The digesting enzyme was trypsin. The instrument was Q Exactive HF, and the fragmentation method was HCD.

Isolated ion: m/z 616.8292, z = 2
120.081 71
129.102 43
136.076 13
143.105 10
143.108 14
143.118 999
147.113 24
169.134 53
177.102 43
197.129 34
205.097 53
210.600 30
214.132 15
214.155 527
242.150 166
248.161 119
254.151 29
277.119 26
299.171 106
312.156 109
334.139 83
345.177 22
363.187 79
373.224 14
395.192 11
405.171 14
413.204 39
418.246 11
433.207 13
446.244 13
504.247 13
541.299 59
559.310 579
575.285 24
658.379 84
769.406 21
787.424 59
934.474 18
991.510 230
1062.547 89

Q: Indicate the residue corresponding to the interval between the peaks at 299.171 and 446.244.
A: A gap of 147.073 fits phenylalanine (F), residue mass 147.068.

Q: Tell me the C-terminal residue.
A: K = lysine.

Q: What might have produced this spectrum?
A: (+57.02)-LAGFEVPVDTK
Confidence: 90%
Not ruled out: -

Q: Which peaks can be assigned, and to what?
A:
- immonium F, 120.08
- y1-H2O+, 129.10
- a1+, 143.12
- y1+, 147.11
- int VP-CO, 169.13
- int GF-CO, 177.10
- int VP, 197.13
- int GF, 205.10
- a2+, 214.16
- b2+, 242.15
- y2+, 248.16
- int FE, 277.12
- b3+, 299.17
- int PVD, 312.16
- int GFE, 334.14
- y3-H2O+, 345.18
- y3+, 363.19
- int PVDT, 413.20
- a4+, 418.25
- int GFEV, 433.21
- b4+, 446.24
- y5-H2O+, 541.30
- y5+, 559.31
- b5+, 575.29
- y6+, 658.38
- y7-H2O+, 769.41
- y7+, 787.42
- y9+, 991.51
- y10+, 1062.55

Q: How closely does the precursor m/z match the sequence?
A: The mass error is -0.8 ppm, as the calculated m/z is 616.8297.